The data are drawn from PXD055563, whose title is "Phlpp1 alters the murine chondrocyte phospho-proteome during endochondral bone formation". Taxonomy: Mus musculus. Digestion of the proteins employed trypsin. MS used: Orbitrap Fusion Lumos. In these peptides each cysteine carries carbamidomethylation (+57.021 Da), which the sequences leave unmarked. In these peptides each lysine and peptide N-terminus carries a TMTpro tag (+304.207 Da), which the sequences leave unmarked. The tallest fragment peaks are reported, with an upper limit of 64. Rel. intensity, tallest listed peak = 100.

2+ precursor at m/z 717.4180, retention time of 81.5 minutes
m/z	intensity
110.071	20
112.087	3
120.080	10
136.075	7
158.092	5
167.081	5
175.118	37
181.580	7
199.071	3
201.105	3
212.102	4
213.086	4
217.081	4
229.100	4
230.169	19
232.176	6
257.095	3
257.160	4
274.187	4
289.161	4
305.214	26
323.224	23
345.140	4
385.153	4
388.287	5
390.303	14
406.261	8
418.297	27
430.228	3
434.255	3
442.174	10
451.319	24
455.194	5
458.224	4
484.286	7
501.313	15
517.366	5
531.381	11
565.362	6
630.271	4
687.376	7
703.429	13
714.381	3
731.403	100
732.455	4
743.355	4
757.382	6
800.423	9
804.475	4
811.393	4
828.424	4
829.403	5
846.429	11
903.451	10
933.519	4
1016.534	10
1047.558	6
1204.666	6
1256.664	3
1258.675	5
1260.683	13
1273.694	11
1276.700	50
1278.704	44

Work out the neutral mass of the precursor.
Mass (neutral) 1432.821 Da, computed as (m/z − 1.00728) × 2.

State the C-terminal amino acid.
Residue: arginine (R).

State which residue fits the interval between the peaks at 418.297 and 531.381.
Gap of 113.084 observed, consistent with residue mass 113.084 for leucine or isoleucine (L/I).

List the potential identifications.
IIGN[Deamidated]TENLVR (confidence 0.99)

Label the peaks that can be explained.
112.087 [imm(R-17)]; 158.092 [y1-17]; 175.118 [y1]; 199.071 [N[Deamidated]T-18 internal]; 217.081 [N[Deamidated]T internal]; 257.160 [y2-17]; 274.187 [y2]; 305.214 [cleaved tag]; 345.140 [TEN internal]; 390.303 [a1]; 418.297 [b1]; 458.224 [TENL internal]; 484.286 [y4-17]; 501.313 [y4]; 531.381 [b2]; 703.429 [b4]; 714.381 [y6-17]; 731.403 [y6]; 804.475 [b5]; 828.424 [y7-18]; 829.403 [y7-17]; 846.429 [y7]; 903.451 [y8]; 933.519 [b6]; 1016.534 [y9]; 1047.558 [b7]